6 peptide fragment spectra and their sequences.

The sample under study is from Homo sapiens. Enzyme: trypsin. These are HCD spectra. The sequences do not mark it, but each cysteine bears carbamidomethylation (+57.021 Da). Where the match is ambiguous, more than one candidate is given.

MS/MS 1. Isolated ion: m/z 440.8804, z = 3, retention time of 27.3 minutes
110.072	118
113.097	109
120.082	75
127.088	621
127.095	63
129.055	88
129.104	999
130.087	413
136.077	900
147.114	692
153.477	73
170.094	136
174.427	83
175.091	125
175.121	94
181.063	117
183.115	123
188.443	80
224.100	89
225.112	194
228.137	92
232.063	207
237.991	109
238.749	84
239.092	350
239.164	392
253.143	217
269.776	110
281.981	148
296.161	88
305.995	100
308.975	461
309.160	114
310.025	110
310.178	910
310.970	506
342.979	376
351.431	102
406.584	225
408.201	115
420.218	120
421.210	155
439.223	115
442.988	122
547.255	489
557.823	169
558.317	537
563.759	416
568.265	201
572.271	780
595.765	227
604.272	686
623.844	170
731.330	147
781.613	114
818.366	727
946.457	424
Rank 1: LNM(+15.99)KSYEEYK
Confidence: high
Species: Homo sapiens
Ion assignments:
110.072	118	none
113.097	109	none
120.082	75	none
127.088	621	none
127.095	63	none
129.055	88	none
129.104	999	y1-H2O
130.087	413	y1-NH3
136.077	900	imm. Y
147.114	692	y1
153.477	73	none
170.094	136	none
174.427	83	none
175.091	125	none
175.121	94	none
181.063	117	none
183.115	123	none
188.443	80	none
224.100	89	none
225.112	194	none
228.137	92	b2
232.063	207	none
237.991	109	none
238.749	84	none
239.092	350	none
239.164	392	none
253.143	217	none
269.776	110	none
281.981	148	none
296.161	88	none
305.995	100	none
308.975	461	none
309.160	114	none
310.025	110	none
310.178	910	y2
310.970	506	none
342.979	376	none
351.431	102	none
406.584	225	none
408.201	115	none
420.218	120	none
421.210	155	y3-H2O
439.223	115	y3
442.988	122	none
547.255	489	y8++
557.823	169	none
558.317	537	none
563.759	416	none
568.265	201	y4
572.271	780	y9-CH4SO++
595.765	227	y9-NH3++
604.272	686	y9++
623.844	170	none
731.330	147	y5
781.613	114	none
818.366	727	y6
946.457	424	y7

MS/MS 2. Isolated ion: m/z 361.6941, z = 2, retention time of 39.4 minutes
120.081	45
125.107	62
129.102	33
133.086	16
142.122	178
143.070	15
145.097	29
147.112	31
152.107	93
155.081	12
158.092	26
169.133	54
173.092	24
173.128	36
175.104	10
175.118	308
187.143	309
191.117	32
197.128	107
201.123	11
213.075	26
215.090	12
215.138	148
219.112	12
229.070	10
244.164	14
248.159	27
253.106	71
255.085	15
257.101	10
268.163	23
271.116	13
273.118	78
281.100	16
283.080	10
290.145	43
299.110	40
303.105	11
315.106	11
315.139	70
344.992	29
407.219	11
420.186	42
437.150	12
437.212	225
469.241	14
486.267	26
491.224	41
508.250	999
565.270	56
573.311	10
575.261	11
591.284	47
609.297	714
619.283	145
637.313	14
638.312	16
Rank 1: LTAFDR
Confidence: high
Species: Homo sapiens
Ion assignments:
120.081	45	imm. F
125.107	62	none
129.102	33	none
133.086	16	none
142.122	178	none
143.070	15	none
145.097	29	TA-CO internal
147.112	31	none
152.107	93	none
155.081	12	TA-H2O internal
158.092	26	y1-NH3
169.133	54	none
173.092	24	TA internal
173.128	36	none
175.104	10	none
175.118	308	y1
187.143	309	a2
191.117	32	AF-CO internal
197.128	107	b2-H2O
201.123	11	none
213.075	26	none
215.090	12	none
215.138	148	b2
219.112	12	AF internal
229.070	10	none
244.164	14	none
248.159	27	none
253.106	71	none
255.085	15	none
257.101	10	none
268.163	23	b3-H2O
271.116	13	none
273.118	78	y2-NH3
281.100	16	none
283.080	10	none
290.145	43	y2
299.110	40	none
303.105	11	none
315.106	11	none
315.139	70	none
344.992	29	none
407.219	11	none
420.186	42	y3-NH3
437.150	12	none
437.212	225	y3
469.241	14	none
486.267	26	none
491.224	41	y4-NH3
508.250	999	y4
565.270	56	none
573.311	10	none
575.261	11	none
591.284	47	y5-H2O
609.297	714	y5
619.283	145	none
637.313	14	none
638.312	16	none

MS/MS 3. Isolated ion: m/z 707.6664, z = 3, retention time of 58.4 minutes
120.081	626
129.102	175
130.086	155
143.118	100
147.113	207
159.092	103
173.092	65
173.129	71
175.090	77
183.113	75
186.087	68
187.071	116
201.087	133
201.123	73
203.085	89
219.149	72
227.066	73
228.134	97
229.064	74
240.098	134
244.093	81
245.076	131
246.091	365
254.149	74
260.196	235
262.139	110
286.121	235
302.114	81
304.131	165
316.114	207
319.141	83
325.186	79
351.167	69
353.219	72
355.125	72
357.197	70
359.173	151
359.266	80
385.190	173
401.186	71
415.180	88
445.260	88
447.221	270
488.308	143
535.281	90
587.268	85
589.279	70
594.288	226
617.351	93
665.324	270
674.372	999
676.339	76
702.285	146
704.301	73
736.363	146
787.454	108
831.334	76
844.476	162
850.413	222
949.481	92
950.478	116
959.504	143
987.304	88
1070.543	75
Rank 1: MATVWDEAEQDGIGEEVLK picked at isotope +1
Confidence: fairly high
Species: Homo sapiens
Ion assignments:
120.081	626	none
129.102	175	y1-H2O
130.086	155	y1-NH3
143.118	100	none
147.113	207	y1
159.092	103	imm. W
173.092	65	none
173.129	71	none
175.090	77	a2
183.113	75	none
186.087	68	none
187.071	116	none
201.087	133	none
201.123	73	none
203.085	89	b2
219.149	72	none
227.066	73	none
228.134	97	GIG internal
229.064	74	none
240.098	134	none
244.093	81	none
245.076	131	none
246.091	365	none
254.149	74	none
260.196	235	y2
262.139	110	none
286.121	235	b3-H2O
302.114	81	none
304.131	165	b3
316.114	207	DEA internal
319.141	83	none
325.186	79	none
351.167	69	none
353.219	72	none
355.125	72	none
357.197	70	none
359.173	151	none
359.266	80	y3
385.190	173	b4-H2O
401.186	71	none
415.180	88	GEEV internal
445.260	88	none
447.221	270	none
488.308	143	y4
535.281	90	y10-H2O++
587.268	85	none
589.279	70	b5
594.288	226	none
617.351	93	y5
665.324	270	none
674.372	999	y6
676.339	76	none
702.285	146	none
704.301	73	b6
736.363	146	none
787.454	108	y7
831.334	76	none
844.476	162	y8
850.413	222	none
949.481	92	none
950.478	116	none
959.504	143	y9
987.304	88	none
1070.543	75	y10-NH3

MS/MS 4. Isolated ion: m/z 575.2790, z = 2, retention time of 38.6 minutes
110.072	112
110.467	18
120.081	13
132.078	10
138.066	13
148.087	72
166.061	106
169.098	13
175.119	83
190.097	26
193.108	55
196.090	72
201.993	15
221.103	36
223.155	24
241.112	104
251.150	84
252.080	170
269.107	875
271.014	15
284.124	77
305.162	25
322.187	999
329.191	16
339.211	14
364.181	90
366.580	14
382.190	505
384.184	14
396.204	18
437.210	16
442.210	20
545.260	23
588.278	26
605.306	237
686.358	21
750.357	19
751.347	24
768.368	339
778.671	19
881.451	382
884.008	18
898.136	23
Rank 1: MHLYPADFR
Confidence: high
Species: Homo sapiens
Ion assignments:
110.072	112	imm. H
110.467	18	none
120.081	13	imm. F
132.078	10	none
138.066	13	none
148.087	72	none
166.061	106	none
169.098	13	PA internal
175.119	83	y1
190.097	26	none
193.108	55	none
196.090	72	none
201.993	15	none
221.103	36	none
223.155	24	HL-CO internal
241.112	104	a2
251.150	84	HL internal
252.080	170	none
269.107	875	b2
271.014	15	none
284.124	77	PAD internal
305.162	25	y2-NH3
322.187	999	y2
329.191	16	none
339.211	14	none
364.181	90	b3-H2O
366.580	14	none
382.190	505	b3
384.184	14	none
396.204	18	none
437.210	16	y3
442.210	20	none
545.260	23	b4
588.278	26	y5-NH3
605.306	237	y5
686.358	21	none
750.357	19	y6-H2O
751.347	24	y6-NH3
768.368	339	y6
778.671	19	none
881.451	382	y7
884.008	18	none
898.136	23	none

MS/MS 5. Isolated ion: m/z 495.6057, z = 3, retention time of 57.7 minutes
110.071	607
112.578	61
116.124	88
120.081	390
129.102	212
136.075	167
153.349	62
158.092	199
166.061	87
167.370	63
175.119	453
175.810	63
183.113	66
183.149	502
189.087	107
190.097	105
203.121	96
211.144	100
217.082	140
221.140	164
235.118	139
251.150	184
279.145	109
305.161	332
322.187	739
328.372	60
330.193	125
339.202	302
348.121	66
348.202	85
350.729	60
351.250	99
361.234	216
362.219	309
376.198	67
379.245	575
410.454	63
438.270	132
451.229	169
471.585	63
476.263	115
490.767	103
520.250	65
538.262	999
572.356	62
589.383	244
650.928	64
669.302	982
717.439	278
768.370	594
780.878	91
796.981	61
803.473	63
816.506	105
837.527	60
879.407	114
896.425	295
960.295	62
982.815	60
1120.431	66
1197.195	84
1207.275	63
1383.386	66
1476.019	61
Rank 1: KIHPLQVMSEFR
Confidence: high
Species: Homo sapiens
Ion assignments:
110.071	607	imm. H
112.578	61	none
116.124	88	none
120.081	390	imm. F
129.102	212	none
136.075	167	none
153.349	62	none
158.092	199	y1-NH3
166.061	87	none
167.370	63	none
175.119	453	y1
175.810	63	none
183.113	66	none
183.149	502	PL-CO internal
189.087	107	SE-CO internal
190.097	105	none
203.121	96	none
211.144	100	PL internal
217.082	140	SE internal
221.140	164	none
235.118	139	HP internal
251.150	184	IH internal
279.145	109	none
305.161	332	y2-NH3
322.187	739	y2
328.372	60	none
330.193	125	none
339.202	302	PLQ internal
348.121	66	MSE internal
348.202	85	IHP internal
350.729	60	none
351.250	99	a3
361.234	216	b3-H2O
362.219	309	b3-NH3
376.198	67	none
379.245	575	b3
410.454	63	none
438.270	132	PLQV internal
451.229	169	y3
471.585	63	none
476.263	115	HPLQ internal
490.767	103	none
520.250	65	y4-H2O
538.262	999	y4
572.356	62	b5-NH3
589.383	244	b5
650.928	64	none
669.302	982	y5
717.439	278	b6
768.370	594	y6
780.878	91	none
796.981	61	none
803.473	63	none
816.506	105	b7
837.527	60	none
879.407	114	y7-NH3
896.425	295	y7
960.295	62	none
982.815	60	none
1120.431	66	none
1197.195	84	none
1207.275	63	none
1383.386	66	none
1476.019	61	none

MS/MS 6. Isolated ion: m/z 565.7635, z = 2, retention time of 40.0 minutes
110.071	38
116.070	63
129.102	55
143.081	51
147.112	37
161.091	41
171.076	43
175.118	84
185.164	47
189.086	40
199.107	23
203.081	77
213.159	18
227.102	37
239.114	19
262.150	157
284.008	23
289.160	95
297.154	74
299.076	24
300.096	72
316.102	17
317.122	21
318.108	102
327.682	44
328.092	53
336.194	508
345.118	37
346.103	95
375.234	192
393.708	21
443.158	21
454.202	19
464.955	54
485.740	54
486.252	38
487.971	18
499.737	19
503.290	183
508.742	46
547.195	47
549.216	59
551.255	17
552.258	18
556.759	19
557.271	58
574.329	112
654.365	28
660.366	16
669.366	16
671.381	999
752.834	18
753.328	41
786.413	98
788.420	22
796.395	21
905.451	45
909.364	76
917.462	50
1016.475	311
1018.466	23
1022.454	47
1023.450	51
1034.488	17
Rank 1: (+43.01)-N(+0.98)WDPAQLSR
Confidence: high
Species: Homo sapiens
Ion assignments:
110.071	38	none
116.070	63	none
129.102	55	none
143.081	51	none
147.112	37	none
161.091	41	none
171.076	43	none
175.118	84	y1
185.164	47	none
189.086	40	none
199.107	23	none
203.081	77	none
213.159	18	none
227.102	37	none
239.114	19	none
262.150	157	y2
284.008	23	none
289.160	95	none
297.154	74	PAQ internal
299.076	24	none
300.096	72	none
316.102	17	none
317.122	21	a2
318.108	102	none
327.682	44	y6-NH3++
328.092	53	b2-NH3
336.194	508	y6++
345.118	37	b2
346.103	95	none
375.234	192	y3
393.708	21	y7++
443.158	21	none
454.202	19	none
464.955	54	none
485.740	54	none
486.252	38	none
487.971	18	none
499.737	19	none
503.290	183	y4
508.742	46	none
547.195	47	none
549.216	59	none
551.255	17	none
552.258	18	none
556.759	19	precursor-H2O++
557.271	58	none
574.329	112	y5
654.365	28	none
660.366	16	none
669.366	16	none
671.381	999	y6
752.834	18	none
753.328	41	none
786.413	98	y7
788.420	22	none
796.395	21	none
905.451	45	none
909.364	76	none
917.462	50	none
1016.475	311	none
1018.466	23	none
1022.454	47	none
1023.450	51	none
1034.488	17	none